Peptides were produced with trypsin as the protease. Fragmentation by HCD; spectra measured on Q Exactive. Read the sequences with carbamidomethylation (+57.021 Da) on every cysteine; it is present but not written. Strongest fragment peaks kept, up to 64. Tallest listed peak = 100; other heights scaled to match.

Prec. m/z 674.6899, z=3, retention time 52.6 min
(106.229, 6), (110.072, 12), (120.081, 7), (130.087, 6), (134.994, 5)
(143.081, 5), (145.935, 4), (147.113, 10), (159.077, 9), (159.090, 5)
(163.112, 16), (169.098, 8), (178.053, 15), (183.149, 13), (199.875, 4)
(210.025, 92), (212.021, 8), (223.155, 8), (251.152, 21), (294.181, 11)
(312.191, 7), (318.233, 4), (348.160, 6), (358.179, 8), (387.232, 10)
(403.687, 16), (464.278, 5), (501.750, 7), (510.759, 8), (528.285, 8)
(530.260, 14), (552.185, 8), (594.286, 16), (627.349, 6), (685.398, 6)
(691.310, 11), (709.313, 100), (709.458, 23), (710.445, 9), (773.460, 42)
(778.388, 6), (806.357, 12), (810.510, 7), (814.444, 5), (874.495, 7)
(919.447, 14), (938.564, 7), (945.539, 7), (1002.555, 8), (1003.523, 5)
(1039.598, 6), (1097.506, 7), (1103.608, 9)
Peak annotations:
147.11: y1 +K
773.46: y7
387.23: y7(2+)
874.50: y8 +T
945.54: y9 +A
1002.56: y10 +G
1103.61: y11 +T
251.15: b2 +HL
594.29: b5 +DDI
709.31: b6 +D
806.36: b7 +P
403.69: b7(2+)
919.45: b8 +L
510.76: b9(2+) +T
130.09: y1-17
709.46: y7-64
810.51: y8-64
464.28: y9-18(2+)
938.56: y10-64
348.16: b3-18
691.31: b6-18
501.75: b9-18(2+)
530.26: b10-18(2+)
223.16: a2
159.08: internal TG
294.18: internal PLT-18
312.19: internal PLT
358.18: internal PLM[Oxidation]
528.29: internal PLM[Oxidation]VA
627.35: internal PLM[Oxidation]VAV
110.07: imm(H)
Best hit: HLDDIDPLTGATPLM[Oxidation]VAVK
Confidence: 0.99
Molecular formula: C89H148N22O29S | Theoretical neutral mass: 2021.0503 Da | Precursor mass error: -1.2 ppm | Matched intensity: 64% | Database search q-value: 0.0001 | Measured neutral mass: 2021.048 Da | Order not fixed by the main ion series: H1-L2, D3-I5, P13-V18